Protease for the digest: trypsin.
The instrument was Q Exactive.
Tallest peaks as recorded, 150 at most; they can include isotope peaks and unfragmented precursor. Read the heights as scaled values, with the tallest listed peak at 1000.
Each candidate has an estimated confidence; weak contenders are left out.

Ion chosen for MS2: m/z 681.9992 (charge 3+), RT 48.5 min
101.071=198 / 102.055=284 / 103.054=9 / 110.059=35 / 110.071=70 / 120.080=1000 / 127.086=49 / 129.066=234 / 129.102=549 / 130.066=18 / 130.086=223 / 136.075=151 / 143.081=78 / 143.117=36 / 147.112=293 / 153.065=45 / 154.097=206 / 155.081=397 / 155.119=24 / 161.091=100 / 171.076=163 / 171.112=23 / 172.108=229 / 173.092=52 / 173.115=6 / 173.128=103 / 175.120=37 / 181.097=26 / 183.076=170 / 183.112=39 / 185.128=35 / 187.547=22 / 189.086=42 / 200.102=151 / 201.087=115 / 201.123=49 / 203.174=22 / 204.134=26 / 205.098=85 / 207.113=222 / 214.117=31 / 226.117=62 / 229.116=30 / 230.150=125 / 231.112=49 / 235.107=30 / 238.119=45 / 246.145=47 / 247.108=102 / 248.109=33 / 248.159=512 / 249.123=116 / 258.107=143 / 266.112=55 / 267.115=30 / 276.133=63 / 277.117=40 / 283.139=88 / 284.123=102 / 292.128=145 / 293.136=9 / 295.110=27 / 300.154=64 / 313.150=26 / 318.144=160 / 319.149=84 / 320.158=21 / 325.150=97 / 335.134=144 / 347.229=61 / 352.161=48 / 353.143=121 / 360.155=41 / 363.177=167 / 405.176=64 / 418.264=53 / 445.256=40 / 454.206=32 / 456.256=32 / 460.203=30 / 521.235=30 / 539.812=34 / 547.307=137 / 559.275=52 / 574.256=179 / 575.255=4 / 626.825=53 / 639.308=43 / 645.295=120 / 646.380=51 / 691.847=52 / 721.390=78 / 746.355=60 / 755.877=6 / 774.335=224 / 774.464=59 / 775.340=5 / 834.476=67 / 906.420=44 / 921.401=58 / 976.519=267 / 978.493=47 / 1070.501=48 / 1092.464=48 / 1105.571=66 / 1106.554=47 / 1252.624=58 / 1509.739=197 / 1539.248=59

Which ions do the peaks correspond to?
147.112 (y1); 248.159 (y2); 347.229 (y3); 418.264 (y4); 547.307 (y5); 646.380 (y6); 774.464 (y7); 445.256 (y8++); 976.519 (y9); 1105.571 (y10); 1252.624 (y11); 626.825 (y11++); 1509.739 (y14); 639.308 (y18+++); 200.102 (b2); 129.102 (y1-H2O); 130.086 (y1-NH3); 230.150 (y2-H2O); 201.123 (y4-NH3++); 746.355 (y14-H2O++); 183.076 (b2-NH3); 283.139 (b3-H2O); 284.123 (b3-NH3); 574.256 (b6-H2O); 645.295 (b7-H2O); 774.335 (b8-H2O); 921.401 (b9-H2O); 101.071 (a1); 172.108 (a2); 129.066 (internal GA); 143.117 (internal AV-CO); 155.081 (internal AT-H2O); 161.091 (internal TS-CO); 171.076 (internal TS-H2O); 171.112 (internal AV); 173.092 (internal AT); 189.086 (internal TS); 201.087 (internal AE); 205.098 (internal FG); 207.113 (internal SF-CO); 229.116 (internal VE); 235.107 (internal SF); 249.123 (internal EF-CO); 258.107 (internal GAE); 276.133 (internal FGA); 277.117 (internal EF); 292.128 (internal SFG); 300.154 (internal VEA); 405.176 (internal FGAE); 460.203 (internal ESDK); 102.055 (immonium E); 120.080 (immonium F); 575.255 (b6-H2O isotope); 775.340 (b8-H2O isotope)

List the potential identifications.
QATSFGAEFESDKVEAVTK
Estimated confidence: almost certain, 99%
Next best: -